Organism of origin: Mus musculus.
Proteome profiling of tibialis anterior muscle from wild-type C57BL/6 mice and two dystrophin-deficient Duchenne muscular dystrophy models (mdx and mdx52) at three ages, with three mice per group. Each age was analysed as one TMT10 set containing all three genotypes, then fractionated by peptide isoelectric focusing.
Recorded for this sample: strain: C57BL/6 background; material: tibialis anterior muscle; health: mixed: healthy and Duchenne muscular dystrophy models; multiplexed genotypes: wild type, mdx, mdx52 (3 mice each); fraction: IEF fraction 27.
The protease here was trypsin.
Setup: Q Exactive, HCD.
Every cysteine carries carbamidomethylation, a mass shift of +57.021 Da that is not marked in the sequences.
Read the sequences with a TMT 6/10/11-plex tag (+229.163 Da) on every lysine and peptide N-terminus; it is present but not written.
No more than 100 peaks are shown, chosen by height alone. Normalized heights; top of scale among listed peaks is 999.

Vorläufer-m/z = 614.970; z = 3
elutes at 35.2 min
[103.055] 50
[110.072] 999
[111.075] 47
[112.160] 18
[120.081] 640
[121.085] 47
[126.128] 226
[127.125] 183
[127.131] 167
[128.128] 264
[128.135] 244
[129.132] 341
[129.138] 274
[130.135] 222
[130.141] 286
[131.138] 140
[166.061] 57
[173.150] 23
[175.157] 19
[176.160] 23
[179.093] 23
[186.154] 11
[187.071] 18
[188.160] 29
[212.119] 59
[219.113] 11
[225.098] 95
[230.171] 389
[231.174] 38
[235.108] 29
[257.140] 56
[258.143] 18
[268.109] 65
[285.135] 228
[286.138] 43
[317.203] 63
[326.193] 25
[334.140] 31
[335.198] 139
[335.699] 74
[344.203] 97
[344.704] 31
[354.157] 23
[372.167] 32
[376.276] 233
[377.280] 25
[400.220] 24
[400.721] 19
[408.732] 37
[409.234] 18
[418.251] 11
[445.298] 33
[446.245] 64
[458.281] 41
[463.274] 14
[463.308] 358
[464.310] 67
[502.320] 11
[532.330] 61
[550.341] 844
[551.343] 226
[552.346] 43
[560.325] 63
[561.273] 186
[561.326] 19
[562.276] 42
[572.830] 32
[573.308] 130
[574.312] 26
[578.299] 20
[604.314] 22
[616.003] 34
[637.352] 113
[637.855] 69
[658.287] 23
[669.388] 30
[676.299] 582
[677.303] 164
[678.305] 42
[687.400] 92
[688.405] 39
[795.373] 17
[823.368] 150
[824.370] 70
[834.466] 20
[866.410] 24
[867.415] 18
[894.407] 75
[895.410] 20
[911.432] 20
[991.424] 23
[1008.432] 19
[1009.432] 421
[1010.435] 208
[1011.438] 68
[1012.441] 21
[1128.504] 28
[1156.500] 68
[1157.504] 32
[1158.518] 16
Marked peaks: y(1) = 376.28, y(2) = 463.31, y(3) = 550.34, y(4) = 687.40, y(4) 2+ = 344.20, y(5) = 834.47, b(1) = 317.20, b(2) = 446.25, b(3) = 561.27, b(4) = 676.30, b(5) = 823.37, b(6) = 894.41, b(7) = 1009.43, b(8) = 1156.50, y(2)-H2O = 445.30, y(3)-H2O = 532.33, y(4)-H2O = 669.39, y(4)-H2O 2+ = 335.20, y(5)-H2O 2+ = 408.73, b(4)-H2O = 658.29, b(7)-H2O = 991.42, a(2) = 418.25, a(5) = 795.37, a(6) = 866.41, a(8) = 1128.50, AD internal = 187.07, FA internal = 219.11, HS internal = 225.10, FH-CO internal = 257.14, FH internal = 285.14, DFA internal = 334.14, FHS-H2O internal = 354.16, FHS internal = 372.17, imm H = 110.07, imm F = 120.08, cleaved tag = 230.17, reporter ion = 126.13, reporter ion = 127.13, reporter ion = 127.13, reporter ion = 128.13, reporter ion = 128.14, reporter ion = 129.13, reporter ion = 129.14, reporter ion = 130.14, reporter ion = 130.14, reporter ion = 131.14, imm H M+1 = 111.08, imm F M+1 = 121.09, cleaved tag M+1 = 231.17, FH-CO internal M+1 = 258.14, FH internal M+1 = 286.14, y(4)-H2O 2+ M+1 = 335.70, y(4) 2+ M+1 = 344.70, y(1) M+1 = 377.28, y(5)-H2O 2+ M+1 = 409.23, y(2) M+1 = 464.31, y(3) M+1 = 551.34, y(3) M+2 = 552.35, b(3) M+1 = 562.28, b(4) M+1 = 677.30, b(4) M+2 = 678.31, y(4) M+1 = 688.41, b(5) M+1 = 824.37, a(6) M+1 = 867.42, b(6) M+1 = 895.41, b(7) M+1 = 1010.44, b(7) M+2 = 1011.44, b(7) M+3 = 1012.44, b(8) M+1 = 1157.50, b(8) M+2 = 1158.52
Interpretation: SEDDFADFHSSK
Confidence: almost certain, 99%
Other candidates: nothing close
Chemical formula: C75[13C]8H121N17[15N]2O28
Theoretical neutral mass: 1841.8838 Da
Share of listed intensity explained: 90%
Organism: Mus musculus
Measured neutral mass: 1841.888 Da
Residues the ladder does not order: none